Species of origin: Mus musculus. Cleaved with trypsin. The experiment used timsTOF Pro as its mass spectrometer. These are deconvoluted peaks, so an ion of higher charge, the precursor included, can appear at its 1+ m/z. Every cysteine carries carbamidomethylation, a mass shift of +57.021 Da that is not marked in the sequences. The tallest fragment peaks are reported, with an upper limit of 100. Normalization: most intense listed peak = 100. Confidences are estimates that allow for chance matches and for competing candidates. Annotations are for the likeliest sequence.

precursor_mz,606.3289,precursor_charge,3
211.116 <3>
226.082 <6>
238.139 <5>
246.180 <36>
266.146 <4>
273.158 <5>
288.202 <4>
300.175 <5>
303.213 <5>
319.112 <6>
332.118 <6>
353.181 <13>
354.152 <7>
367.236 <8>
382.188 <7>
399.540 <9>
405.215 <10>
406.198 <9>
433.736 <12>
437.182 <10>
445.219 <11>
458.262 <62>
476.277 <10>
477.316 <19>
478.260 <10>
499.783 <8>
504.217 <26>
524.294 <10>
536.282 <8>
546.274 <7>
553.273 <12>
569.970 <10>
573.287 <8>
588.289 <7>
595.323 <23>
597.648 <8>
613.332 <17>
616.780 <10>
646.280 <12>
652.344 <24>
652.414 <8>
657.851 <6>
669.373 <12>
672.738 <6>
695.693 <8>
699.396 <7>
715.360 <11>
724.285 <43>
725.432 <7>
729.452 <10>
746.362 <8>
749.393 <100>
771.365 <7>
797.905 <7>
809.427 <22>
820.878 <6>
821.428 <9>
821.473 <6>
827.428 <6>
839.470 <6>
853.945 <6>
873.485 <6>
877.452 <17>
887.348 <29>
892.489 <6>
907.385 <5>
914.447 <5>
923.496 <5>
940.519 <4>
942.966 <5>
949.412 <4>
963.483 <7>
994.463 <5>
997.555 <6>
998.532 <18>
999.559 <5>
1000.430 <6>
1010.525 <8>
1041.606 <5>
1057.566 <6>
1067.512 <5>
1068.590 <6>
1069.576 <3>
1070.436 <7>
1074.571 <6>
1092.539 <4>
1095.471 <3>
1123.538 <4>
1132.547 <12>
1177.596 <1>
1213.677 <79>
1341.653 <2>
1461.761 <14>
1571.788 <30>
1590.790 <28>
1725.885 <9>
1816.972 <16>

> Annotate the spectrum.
[(246.180, "y2 +VK"), (458.262, "y4 +PD"), (595.323, "y5 +H"), (652.344, "y6 +G"), (749.393, "y7 +P"), (877.452, "y9 +GA"), (1590.790, "y15"), (477.316, "b4"), (839.470, "b7 +FSQ"), (940.519, "b8 +T"), (997.555, "b9 +G"), (1068.590, "b10 +A"), (1571.788, "b15"), (588.289, "y12-H2O++"), (821.473, "b7-H2O"), (923.496, "b8-NH3"), (827.428, "b16-NH3++"), (1816.972, "precursor"), (504.217, "int. PGHPD")]

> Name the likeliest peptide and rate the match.
ILLHFSQTGAPGHPDVK - 0.99

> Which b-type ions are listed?
b4, b7, b8, b9, b10 and b15.